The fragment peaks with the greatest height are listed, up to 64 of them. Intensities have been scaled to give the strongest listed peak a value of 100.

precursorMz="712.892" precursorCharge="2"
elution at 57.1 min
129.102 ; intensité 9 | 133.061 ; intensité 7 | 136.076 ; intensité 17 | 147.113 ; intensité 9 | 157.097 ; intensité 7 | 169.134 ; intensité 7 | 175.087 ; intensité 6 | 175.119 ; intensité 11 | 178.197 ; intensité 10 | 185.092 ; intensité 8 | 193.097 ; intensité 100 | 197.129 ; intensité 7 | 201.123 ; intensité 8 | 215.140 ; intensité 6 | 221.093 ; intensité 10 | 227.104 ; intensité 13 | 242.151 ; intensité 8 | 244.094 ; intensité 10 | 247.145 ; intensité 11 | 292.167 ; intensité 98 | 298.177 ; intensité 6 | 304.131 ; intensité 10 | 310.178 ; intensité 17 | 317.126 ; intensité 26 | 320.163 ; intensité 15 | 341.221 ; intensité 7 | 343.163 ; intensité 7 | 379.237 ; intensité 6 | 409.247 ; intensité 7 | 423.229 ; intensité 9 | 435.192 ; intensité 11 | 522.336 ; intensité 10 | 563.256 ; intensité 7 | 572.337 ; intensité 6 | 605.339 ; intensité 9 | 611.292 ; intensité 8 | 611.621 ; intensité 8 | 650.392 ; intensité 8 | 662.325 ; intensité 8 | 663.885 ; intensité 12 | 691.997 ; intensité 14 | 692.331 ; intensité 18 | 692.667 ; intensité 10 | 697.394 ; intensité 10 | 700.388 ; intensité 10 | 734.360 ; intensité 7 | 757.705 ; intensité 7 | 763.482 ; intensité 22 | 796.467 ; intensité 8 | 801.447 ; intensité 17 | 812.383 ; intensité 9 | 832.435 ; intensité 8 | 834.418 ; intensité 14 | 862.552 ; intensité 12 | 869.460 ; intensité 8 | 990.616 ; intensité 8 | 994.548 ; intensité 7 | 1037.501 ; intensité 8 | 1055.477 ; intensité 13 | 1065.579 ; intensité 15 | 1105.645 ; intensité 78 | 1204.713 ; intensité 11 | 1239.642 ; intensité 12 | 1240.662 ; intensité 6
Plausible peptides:
#1 [Carbamidomethyl]-YVDQVLQLVYK: 85%
Modified residues: carbamidomethylation on the N-terminus | Formula: C67H105N15O19 | Calculated mass: 1423.7711 Da | Intensity explained: 53% | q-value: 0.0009 | Source protein: Cation-independent mannose-6-phosphate receptor (IGF2R, P11717) | Protein positions: 1583-1593 | Precursor neutral mass: 1423.769 Da
Assigned peaks: 193.097 = a1 | 292.167 = a2 | 1105.645 = y9 | 763.482 = y6 | 136.076 = immonium Y | 310.178 = y2 | 320.163 = b2 | 862.552 = y7 | 1204.713 = y10 | 435.192 = b3 | 221.093 = b1 | 522.336 = y4 | 244.094 = internal DQ | 147.113 = y1 | 242.151 = internal LQ | 990.616 = y8 | 650.392 = y5 | 662.325 = b5 | 563.256 = b4 | 409.247 = y3 | 341.221 = internal QVL

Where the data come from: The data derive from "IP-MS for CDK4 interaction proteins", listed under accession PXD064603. The sample derives from Homo sapiens. Sample conditions: strain: HEK-293T; material: cells; genotype: Flag empty vector; treatment: anti-Flag immunoprecipitation; time: 48 h after transfection; extract: Flag M2-agarose pull-down, SDS-PAGE. For digestion, trypsin was used. The instrument in this experiment was Orbitrap Fusion Lumos; ions were fragmented by HCD.